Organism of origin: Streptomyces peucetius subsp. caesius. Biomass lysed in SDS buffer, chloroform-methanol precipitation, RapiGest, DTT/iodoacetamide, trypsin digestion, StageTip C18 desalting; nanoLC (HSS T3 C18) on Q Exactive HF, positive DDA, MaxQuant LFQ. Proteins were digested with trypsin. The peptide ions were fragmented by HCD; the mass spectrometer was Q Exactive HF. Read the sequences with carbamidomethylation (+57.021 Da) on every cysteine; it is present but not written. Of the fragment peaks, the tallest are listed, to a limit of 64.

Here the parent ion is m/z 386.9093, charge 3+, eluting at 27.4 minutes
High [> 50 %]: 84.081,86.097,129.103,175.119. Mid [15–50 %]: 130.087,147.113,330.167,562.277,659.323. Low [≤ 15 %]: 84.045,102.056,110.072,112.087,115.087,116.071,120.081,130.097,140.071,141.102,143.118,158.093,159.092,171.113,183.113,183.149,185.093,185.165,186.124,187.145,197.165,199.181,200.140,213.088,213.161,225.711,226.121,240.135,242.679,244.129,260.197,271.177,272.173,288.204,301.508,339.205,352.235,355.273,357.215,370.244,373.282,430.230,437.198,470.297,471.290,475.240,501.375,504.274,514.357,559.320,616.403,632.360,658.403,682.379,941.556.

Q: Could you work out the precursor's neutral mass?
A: Take the m/z, subtract 1.00728, multiply what remains by 3, and you get 1157.706 Da.

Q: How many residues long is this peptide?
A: Number of residues: 10.

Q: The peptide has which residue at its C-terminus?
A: K, lysine.

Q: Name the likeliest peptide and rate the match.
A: AKETIDKLIK
P(correct): 0.99

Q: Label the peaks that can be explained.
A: 84.045 [imm E-H2O], 84.081 [imm K-NH3], 86.097 [imm L/I], 102.056 [imm E], 129.103 [y1-H2O], 130.087 [y1-NH3], 147.113 [y1], 183.113 [b2-NH3], 187.145 [y3++], 200.140 [b2], 242.679 [y4-NH3++], 260.197 [y2], 330.167 [int. TID], 355.273 [y3-H2O], 357.215 [int. IDK], 373.282 [y3], 430.230 [b4], 470.297 [int. IDKL], 471.290 [y8-H2O++], 501.375 [y4], 616.403 [y5], 941.556 [y8-H2O]

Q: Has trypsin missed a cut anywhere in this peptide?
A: Yes, 2: after K2 and K7.